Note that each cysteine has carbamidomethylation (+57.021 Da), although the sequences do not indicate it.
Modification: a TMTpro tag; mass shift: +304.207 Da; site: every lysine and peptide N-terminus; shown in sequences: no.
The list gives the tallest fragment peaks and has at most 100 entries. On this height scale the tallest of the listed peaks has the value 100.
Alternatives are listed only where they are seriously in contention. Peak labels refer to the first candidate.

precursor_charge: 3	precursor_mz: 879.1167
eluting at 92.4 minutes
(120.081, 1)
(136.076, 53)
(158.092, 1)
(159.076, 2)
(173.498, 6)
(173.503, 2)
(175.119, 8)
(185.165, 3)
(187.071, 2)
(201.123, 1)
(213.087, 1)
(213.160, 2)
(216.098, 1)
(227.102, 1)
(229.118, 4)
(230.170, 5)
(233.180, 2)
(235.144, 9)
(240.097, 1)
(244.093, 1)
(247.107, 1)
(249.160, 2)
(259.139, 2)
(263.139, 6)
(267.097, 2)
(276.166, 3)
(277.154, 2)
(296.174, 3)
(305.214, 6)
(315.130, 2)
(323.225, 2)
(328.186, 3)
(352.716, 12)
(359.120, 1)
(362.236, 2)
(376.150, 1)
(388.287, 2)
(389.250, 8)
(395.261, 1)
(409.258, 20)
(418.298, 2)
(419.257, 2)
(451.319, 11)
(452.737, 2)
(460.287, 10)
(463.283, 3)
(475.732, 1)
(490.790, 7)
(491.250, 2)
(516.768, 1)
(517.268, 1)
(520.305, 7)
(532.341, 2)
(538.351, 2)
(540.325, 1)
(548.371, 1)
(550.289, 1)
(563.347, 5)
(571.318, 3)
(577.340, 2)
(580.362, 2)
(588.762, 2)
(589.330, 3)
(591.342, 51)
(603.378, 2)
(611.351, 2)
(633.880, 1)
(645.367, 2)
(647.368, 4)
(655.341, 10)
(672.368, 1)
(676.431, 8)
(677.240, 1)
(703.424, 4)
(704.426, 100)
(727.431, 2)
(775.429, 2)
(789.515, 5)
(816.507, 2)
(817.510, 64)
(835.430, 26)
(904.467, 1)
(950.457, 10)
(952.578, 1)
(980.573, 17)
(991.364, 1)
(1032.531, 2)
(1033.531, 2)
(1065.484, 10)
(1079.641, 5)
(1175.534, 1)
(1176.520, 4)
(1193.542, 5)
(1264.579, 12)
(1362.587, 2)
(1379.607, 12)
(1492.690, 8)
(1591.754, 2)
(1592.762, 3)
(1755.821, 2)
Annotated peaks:
704.426,b5
817.510,b6
136.076,Y immonium
591.342,b4
835.430,y7-CH4SO
980.573,b7
1379.607,y12-CH4SO
1264.579,y11-CH4SO
460.287,y4
950.457,y8-CH4SO
1065.484,y9-CH4SO
235.144,int. YV-CO
389.250,y3
175.119,y1
1492.690,y13-CH4SO
676.431,a5
520.305,b3
263.139,int. YV
305.214,tag ion
1193.542,y10-CH4SO
1079.641,b8
563.347,a4
789.515,a6
229.118,int. ID
589.330,y5
185.165,int. VI-CO
328.186,int. VID
571.318,y5-H2O
276.166,y2
463.283,b2
1592.762,y14-CH4SO 13C
362.236,b1
249.160,int. IY-CO
277.154,int. IY
491.250,int. YVID
1591.754,y14-CH4SO
159.076,int. TG
213.160,int. VI
259.139,y2-NH3
315.130,int. DAQ
187.071,int. DA
216.098,int. QD-CO
158.092,y1-NH3
244.093,int. QD
952.578,a7
672.368,y6-CH4SO
201.123,int. ID-CO
359.120,int. QDD
Candidate: GTGALIYVIDAQDDYM[+15.9949]EALTR
Assignment confidence: secure, 99%
Chemical formula: C109[13C]7H184N26[15N]2O39S
Error: +4.2 ppm
Intensity explained: 76%
Backbone bonds with an ion: 13 of 20
Neutral mass: 2634.328 Da

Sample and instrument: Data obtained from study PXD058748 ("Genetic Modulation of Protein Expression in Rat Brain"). The biological material was derived from Rattus norvegicus. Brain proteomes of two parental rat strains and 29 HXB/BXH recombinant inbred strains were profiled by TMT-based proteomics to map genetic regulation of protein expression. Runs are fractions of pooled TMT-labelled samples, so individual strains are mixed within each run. The sample: material: whole brain. The protein sample was treated with trypsin for digestion. The peptide ions were fragmented by HCD; the mass spectrometer was Orbitrap Fusion.